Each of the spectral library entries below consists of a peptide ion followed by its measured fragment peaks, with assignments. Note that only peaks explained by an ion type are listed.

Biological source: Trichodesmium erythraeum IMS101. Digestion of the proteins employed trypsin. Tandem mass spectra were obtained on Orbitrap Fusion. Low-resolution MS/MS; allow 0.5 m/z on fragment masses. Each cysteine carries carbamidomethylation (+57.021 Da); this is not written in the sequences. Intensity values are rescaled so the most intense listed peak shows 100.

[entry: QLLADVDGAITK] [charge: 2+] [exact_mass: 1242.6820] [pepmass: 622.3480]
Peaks
129.06(37) = y1-H2O+
147.15(24) = y1+
214.19(70) = a2+
242.13(29) = b2+
248.13(42) = y2+
337.18(23) = b3-H2O+
338.21(53) = b3-NH3+
343.19(25) = y3-H2O+ or y7-H2O++
355.19(30) = b3+
361.24(31) = y3+
489.29(50) = y5+
523.27(31) = b5-H2O+
604.31(53) = y6+
613.29(24) = precursor-H2O++
703.31(48) = y7+
704.33(23) = y7+ isotope
737.38(22) = b7-H2O+
794.37(20) = b8-H2O+
818.42(78) = y8+
819.46(24) = y8+ isotope
865.40(40) = b9-H2O+
871.47(20) = y9-H2O+
889.42(100) = y9+
890.42(41) = y9+ isotope
1002.51(58) = y10+
1003.49(32) = y10+ isotope
Assignment confidence: 99%